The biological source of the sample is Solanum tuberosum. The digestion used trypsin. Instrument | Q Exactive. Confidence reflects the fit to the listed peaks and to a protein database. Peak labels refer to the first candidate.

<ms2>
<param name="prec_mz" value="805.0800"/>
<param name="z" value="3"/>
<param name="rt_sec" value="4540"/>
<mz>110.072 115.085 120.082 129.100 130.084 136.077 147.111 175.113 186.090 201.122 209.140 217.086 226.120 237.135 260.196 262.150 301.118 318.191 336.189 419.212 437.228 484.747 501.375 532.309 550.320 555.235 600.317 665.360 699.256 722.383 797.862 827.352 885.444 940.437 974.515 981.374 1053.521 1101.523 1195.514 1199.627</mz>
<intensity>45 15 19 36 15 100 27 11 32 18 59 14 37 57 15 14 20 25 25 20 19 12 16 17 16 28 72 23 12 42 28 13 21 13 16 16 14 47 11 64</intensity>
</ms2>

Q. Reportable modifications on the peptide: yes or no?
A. None to report.

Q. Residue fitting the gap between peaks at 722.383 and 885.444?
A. gap=163.061; residue=tyrosine (Y); residue mass=163.063

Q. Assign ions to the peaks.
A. y1 +K 147.111, y2 +L 260.196, y4 +KL 501.375, y8 974.515, y10 +PQ 1199.627, y10++ 600.317, b2 +HV 237.135, b6 665.360, b7 +G 722.383, b8 +Y 885.444, b10 +TD 1101.523, y1-NH3 130.084, b3-H2O 318.191, b9-H2O++ 484.747, a2 209.140, int VT 201.122, int PQ 226.120, int PQNDED 699.256, H immonium 110.072, Y immonium 136.077

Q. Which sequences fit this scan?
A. HVVTIDGYTDIPQNDEDKLLK
Estimated confidence: high

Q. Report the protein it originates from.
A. Cysteine protease (LOC102578718, M0ZWN3), residues 225 to 245 (other genes whose proteins hold it: 1).